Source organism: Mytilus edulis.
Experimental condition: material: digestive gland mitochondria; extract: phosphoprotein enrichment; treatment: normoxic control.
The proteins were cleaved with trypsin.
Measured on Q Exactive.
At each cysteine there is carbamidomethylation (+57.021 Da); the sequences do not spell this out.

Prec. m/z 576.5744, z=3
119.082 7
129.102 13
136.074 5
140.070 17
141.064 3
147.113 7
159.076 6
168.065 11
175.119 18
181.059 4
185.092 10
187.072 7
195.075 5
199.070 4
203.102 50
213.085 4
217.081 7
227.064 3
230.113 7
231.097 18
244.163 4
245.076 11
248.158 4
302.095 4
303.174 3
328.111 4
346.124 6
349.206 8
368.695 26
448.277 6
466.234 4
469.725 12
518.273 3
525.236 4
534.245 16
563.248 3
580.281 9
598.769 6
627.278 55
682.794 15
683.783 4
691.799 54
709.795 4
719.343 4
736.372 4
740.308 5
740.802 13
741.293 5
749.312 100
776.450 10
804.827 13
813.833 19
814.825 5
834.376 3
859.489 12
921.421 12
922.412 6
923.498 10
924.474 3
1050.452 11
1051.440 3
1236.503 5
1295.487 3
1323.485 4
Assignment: TEDEGEESDRNYQR [0.99]
PTMs: none
Elemental formula: C67H102N22O32
Precursor mass error: -1.0 ppm
Share of listed intensity explained: 72%
Backbone bonds with an ion: 11 of 13
Species: Mytilus edulis
Measured neutral mass: 1726.701 Da
Order not fixed by the main ion series: S8-D9, N11-Y12
Ion assignments: 749.312 is y12(2+); 627.278 is y10(2+); 691.799 is y11(2+); 203.102 is a2; 368.695 is y5(2+); 813.833 is y13(2+); 231.097 is b2; 175.119 is y1; 534.245 is y8(2+); 682.794 is y11-H2O(2+); 804.827 is y13-H2O(2+); 740.802 is y12-NH3(2+); 469.725 is y7(2+); 921.421 is y7-NH3; 245.076 is int ED; 1050.452 is y8-NH3; 580.281 is y4; 217.081 is int ES; 187.072 is int EG; 159.076 is int EG-CO; 598.769 is y9(2+); 346.124 is b3; 740.308 is y12-H2O(2+); 136.074 is immonium Y; 525.236 is y8-H2O(2+); 213.085 is b2-H2O; 328.111 is b3-H2O; 199.070 is int ES-H2O; 834.376 is y6-NH3; 227.064 is int ED-H2O; 303.174 is y2